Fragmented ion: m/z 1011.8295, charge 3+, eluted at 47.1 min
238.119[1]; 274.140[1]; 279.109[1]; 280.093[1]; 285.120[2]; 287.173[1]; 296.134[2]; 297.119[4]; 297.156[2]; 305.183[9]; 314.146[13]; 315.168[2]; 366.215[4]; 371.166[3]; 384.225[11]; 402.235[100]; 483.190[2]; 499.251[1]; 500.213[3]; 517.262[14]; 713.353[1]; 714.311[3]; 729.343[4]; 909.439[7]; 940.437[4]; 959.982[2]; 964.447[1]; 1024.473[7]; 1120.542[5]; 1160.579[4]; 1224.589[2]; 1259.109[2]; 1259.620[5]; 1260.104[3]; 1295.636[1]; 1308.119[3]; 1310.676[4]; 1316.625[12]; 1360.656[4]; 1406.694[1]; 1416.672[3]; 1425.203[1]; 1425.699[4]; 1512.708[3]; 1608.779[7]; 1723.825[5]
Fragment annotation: [(305.183, "y3 +TGK"), (402.235, "y4 +P"), (517.262, "y5 +D"), (729.343, "y7 +PD"), (940.437, "y9 +PN"), (1310.676, "y12 +LTR"), (1425.699, "y13 +D"), (713.353, "y13 2+"), (1160.579, "y20 2+"), (1360.656, "y24 2+"), (314.146, "b3 +NAQ"), (371.166, "b4 +G"), (500.213, "b5 +E"), (714.311, "b7 +VD"), (964.447, "b9 +LH"), (1120.542, "b10 +R"), (1608.779, "b14"), (1723.825, "b15 +D"), (1259.109, "b22 2+"), (1316.625, "b23 2+ +D"), (287.173, "y3-H2O"), (384.225, "y4-H2O"), (499.251, "y5-H2O"), (296.134, "b3-H2O"), (297.119, "b3-NH3"), (483.190, "b5-NH3"), (1308.119, "b23-NH3 2+"), (1259.620, "b22 2+ M+1")]
Hits:
#1 NAQGEVDLHRPYIDDLTRPNPDDPTGK - 99%
Modifications: none | Chemical formula: C129H201N39O46 | Monoisotopic mass: 3032.4588 Da | Intensity explained: 84% | Bond coverage: 13 of 26 | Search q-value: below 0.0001

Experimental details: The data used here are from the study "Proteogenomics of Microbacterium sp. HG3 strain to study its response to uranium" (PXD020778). The specimen is from Microbacterium sp. Sample conditions: strain: HG3. Protease for the digest: trypsin. Mass spectrometer: Q Exactive HF.